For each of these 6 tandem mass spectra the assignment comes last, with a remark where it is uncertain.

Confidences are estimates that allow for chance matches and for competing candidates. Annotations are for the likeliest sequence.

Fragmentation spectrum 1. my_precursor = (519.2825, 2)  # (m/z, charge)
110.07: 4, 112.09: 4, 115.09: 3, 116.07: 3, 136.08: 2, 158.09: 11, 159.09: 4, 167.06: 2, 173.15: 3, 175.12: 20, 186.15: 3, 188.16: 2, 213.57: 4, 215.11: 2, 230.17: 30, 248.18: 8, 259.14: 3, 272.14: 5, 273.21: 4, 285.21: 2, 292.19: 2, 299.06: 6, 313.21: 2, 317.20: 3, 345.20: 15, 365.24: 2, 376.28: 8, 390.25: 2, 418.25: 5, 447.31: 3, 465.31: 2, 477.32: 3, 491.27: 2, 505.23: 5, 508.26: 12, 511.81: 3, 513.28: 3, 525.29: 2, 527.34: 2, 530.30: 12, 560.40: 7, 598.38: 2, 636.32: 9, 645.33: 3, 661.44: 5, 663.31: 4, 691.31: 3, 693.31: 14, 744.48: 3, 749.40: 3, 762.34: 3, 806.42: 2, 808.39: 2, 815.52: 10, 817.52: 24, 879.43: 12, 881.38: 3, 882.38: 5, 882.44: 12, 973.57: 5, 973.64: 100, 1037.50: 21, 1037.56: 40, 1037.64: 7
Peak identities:
| m/z | ion |
|---|---|
| 175.12 | y1 |
| 530.30 | y5 |
| 645.33 | y6 |
| 508.26 | b2 |
| 636.32 | b3 |
| 749.40 | b4 |
| 806.42 | b5 |
| 158.09 | y1-NH3 |
| 215.11 | y2-NH3 |
| 272.14 | y3-NH3 |
| 513.28 | y5-NH3 |
| 365.24 | a1 |
| 1037.56 | precursor |
| 112.09 | R-NH3 immonium |
| 136.08 | Y immonium |
| 230.17 | cleaved tag |
Possible sequences:
  [+229.1629]-YDQLGGR: 90%
Monoisotopic mass: 1036.5504 Da | Measured neutral mass: 1036.550 Da | Residues the ladder does not order: none

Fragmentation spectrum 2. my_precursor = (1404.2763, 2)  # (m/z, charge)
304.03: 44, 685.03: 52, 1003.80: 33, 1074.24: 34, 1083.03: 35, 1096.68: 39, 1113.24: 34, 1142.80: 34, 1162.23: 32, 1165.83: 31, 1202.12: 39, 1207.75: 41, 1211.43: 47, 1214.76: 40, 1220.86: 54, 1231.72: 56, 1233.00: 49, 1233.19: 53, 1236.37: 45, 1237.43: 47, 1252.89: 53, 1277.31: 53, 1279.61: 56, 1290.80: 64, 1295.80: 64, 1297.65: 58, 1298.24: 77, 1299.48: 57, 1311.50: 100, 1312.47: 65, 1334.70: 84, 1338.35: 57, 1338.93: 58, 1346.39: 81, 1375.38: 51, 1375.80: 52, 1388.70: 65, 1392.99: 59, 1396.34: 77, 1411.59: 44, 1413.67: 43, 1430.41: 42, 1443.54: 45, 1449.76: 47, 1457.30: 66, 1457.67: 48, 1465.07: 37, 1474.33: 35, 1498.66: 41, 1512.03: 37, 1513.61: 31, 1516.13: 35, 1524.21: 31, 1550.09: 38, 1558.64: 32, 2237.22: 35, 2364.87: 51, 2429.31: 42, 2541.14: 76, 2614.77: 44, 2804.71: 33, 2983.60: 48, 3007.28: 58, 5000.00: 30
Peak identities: -
Possible sequences: not identified
Measured neutral mass: 2806.538 Da

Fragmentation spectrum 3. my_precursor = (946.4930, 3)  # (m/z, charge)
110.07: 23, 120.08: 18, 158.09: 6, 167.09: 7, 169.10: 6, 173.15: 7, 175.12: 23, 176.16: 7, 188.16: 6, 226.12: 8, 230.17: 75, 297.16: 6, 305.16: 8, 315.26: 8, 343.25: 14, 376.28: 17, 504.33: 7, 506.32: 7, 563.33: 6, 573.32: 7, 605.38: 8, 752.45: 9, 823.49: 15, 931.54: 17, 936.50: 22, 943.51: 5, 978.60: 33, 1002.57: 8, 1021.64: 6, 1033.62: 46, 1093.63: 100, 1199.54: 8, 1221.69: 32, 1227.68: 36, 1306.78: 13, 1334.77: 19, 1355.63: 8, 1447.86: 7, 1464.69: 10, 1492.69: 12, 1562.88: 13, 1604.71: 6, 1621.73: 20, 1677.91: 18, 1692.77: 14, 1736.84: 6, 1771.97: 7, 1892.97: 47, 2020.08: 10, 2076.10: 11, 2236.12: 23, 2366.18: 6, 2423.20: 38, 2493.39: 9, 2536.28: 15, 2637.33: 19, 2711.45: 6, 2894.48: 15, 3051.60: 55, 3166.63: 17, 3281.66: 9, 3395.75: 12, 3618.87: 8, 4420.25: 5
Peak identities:
| m/z | ion |
|---|---|
| 376.28 | y1 |
| 504.33 | y2 |
| 605.38 | y3 |
| 752.45 | y4 |
| 823.49 | y5 |
| 1033.62 | y7 |
| 110.07 | H immonium |
| 120.08 | F immonium |
| 230.17 | cleaved tag |
Possible sequences:
  [+229.1629]-K[+42.0106]GDTFSC[+57.0215]MVGHEALPLAFTQK[+229.1629]: 80%
Measured neutral mass: 2836.457 Da

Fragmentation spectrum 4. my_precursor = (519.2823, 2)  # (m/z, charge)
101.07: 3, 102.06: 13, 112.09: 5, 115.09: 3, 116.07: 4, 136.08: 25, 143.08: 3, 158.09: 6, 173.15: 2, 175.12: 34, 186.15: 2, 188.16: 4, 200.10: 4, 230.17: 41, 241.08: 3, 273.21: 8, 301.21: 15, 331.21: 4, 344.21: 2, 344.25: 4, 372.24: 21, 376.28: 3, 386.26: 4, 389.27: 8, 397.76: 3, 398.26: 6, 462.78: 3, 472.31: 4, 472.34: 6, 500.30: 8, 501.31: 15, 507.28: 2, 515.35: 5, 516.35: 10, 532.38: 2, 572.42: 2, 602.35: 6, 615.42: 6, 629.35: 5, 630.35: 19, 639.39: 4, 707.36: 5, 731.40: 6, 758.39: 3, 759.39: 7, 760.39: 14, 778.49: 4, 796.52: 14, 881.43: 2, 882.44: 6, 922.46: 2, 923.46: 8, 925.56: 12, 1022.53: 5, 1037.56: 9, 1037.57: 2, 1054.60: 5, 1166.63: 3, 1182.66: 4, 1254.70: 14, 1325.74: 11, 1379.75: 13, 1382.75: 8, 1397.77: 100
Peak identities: -
Possible sequences: no peptide assigned
Measured neutral mass: 1036.550 Da

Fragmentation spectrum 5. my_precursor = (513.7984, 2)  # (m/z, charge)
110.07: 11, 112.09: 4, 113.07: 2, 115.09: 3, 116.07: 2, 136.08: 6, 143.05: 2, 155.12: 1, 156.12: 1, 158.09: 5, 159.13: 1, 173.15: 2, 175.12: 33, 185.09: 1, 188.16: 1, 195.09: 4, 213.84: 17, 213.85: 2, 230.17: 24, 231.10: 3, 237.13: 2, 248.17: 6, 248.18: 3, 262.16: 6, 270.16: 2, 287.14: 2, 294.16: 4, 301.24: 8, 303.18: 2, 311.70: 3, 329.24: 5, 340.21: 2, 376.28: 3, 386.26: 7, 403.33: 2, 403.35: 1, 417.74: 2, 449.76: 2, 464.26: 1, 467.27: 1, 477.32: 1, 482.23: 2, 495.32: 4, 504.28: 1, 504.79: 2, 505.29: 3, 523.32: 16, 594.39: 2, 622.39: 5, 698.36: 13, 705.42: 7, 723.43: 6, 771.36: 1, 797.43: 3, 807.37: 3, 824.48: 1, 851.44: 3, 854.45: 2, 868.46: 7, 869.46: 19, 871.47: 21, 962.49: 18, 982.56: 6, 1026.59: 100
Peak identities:
| m/z | ion |
|---|---|
| 175.12 | y1 |
| 504.28 | y4 |
| 698.36 | y6 |
| 329.24 | b1 |
| 386.26 | b2 |
| 523.32 | b3 |
| 622.39 | b4 |
| 311.70 | b4^2 |
| 723.43 | b5 |
| 158.09 | y1-NH3 |
| 287.14 | y2-NH3 |
| 705.42 | b5-H2O |
| 417.74 | b6-H2O^2 |
| 301.24 | a1 |
| 495.32 | a3 |
| 594.39 | a4 |
| 504.79 | precursor-H2O^2 |
| 505.29 | precursor-NH3^2 |
| 1026.59 | precursor |
| 294.16 | GHV internal |
| 110.07 | H immonium |
| 112.09 | R-NH3 immonium |
| 230.17 | cleaved tag |
Possible sequences:
  [+229.1629]-VGHVTER: 70%
Measured neutral mass: 1025.582 Da

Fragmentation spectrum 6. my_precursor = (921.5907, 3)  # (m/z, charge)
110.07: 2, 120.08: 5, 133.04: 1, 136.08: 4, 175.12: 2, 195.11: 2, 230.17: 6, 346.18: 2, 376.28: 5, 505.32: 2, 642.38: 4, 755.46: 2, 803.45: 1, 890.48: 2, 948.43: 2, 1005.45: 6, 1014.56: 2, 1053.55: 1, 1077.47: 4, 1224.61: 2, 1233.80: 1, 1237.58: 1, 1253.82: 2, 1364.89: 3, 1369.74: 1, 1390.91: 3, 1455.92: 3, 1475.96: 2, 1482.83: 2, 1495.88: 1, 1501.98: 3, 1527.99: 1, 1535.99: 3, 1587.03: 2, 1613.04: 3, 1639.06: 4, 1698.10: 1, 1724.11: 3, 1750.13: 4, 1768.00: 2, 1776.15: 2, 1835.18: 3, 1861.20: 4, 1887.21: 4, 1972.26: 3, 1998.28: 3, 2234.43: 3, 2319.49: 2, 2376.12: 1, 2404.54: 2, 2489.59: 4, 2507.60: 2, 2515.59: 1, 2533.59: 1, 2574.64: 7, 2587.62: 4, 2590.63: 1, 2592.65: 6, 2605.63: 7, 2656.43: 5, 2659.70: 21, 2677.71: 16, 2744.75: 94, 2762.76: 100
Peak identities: -
Possible sequences: no reliable match
Measured neutral mass: 2761.750 Da

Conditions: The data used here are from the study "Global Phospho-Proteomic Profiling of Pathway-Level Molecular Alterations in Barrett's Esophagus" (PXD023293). Biological source: Homo sapiens. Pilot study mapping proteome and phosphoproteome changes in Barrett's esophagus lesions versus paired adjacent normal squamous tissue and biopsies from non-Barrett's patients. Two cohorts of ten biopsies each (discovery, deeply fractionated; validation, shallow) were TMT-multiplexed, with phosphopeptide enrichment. The protein sample was treated with trypsin for digestion. The experiment used Q Exactive HF-X as its mass spectrometer. Where isotope peaks gave a fragment's charge, it was converted to its singly charged m/z.